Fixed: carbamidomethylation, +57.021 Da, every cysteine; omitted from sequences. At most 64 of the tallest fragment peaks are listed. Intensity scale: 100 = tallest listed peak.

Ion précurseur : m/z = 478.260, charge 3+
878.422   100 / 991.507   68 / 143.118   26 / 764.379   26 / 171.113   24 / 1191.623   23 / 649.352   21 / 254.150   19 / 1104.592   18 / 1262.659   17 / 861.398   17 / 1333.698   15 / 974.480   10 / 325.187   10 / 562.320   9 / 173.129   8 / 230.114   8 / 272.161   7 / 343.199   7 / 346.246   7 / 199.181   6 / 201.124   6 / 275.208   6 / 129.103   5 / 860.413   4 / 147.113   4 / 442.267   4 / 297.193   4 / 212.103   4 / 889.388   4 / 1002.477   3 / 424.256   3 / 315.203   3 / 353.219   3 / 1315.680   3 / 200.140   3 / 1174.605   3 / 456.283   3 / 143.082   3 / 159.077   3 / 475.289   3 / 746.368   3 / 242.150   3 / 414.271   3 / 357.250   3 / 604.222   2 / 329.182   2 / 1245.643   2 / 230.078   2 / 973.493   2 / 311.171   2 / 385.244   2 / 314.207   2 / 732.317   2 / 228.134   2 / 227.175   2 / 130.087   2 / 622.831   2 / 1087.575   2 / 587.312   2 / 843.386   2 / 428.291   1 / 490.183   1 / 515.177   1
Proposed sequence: VAASLINDSSEAKK (99%)
Modified residues: none | Elemental formula: C60H105N17O23 | Monoisotopic mass: 1431.7569 Da | Bonds covered: 13 of 13 | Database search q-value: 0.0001 | From protein: Leukotriene A-4 hydrolase isoform X1 (LOC113504874, A0A7E5WQX7) | Location: 365-378 | Precursor neutral mass: 1431.758 Da | Stretches of unproven order: none
What each peak is:
878.422   100 y8 / 991.507   68 y9 / 143.118   26 a2 / 764.379   26 y7 / 171.113   24 b2 / 1191.623   23 y11 / 649.352   21 y6 / 254.150   19 int ASL-H2O / 1104.592   18 y10 / 1262.659   17 y12 / 861.398   17 y8-NH3 / 1333.698   15 y13 / 974.480   10 y9-NH3 / 325.187   10 unassigned / 562.320   9 y5 / 173.129   8 int SL-CO / 230.114   8 int AAS / 272.161   7 int ASL / 343.199   7 int AASL / 346.246   7 y3 / 199.181   6 int LI-CO / 201.124   6 int SL / 275.208   6 y2 / 129.103   5 y1-H2O / 860.413   4 y8-H2O / 147.113   4 y1 / 442.267   4 b5 / 297.193   4 unassigned / 212.103   4 int AAS-H2O / 889.388   4 unassigned / 1002.477   3 unassigned / 424.256   3 b5-H2O / 315.203   3 unassigned / 353.219   3 unassigned / 1315.680   3 y13-H2O / 200.140   3 int AK / 1174.605   3 y11-NH3 / 456.283   3 unassigned / 143.082   3 int AA / 159.077   3 int AS / 475.289   3 y4 / 746.368   3 y7-H2O / 242.150   3 b3 / 414.271   3 a5 / 357.250   3 unassigned / 604.222   2 unassigned / 329.182   2 b4 / 1245.643   2 y12-NH3 / 230.078   2 int ND / 973.493   2 y9-H2O / 311.171   2 b4-H2O / 385.244   2 int ASLI / 314.207   2 int SLI / 732.317   2 unassigned / 228.134   2 int IN / 227.175   2 int LI / 130.087   2 y1-NH3 / 622.831   2 y12-H2O 2+ / 1087.575   2 unassigned / 587.312   2 y11-H2O 2+ / 843.386   2 unassigned / 428.291   1 unassigned / 490.183   1 unassigned / 515.177   1 unassigned

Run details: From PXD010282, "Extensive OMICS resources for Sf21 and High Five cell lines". Species listed for the study: Spodoptera frugiperda and Trichoplusia ni. Experimental condition: strain: High Five; material: cells; extract: tryptic peptides, high pH reversed-phase prefractionated; method: MaxQuant Andromeda peak list, HCD FTMS. Protease: trypsin. Fragments with a clear isotope pattern were recalculated as singly charged ions.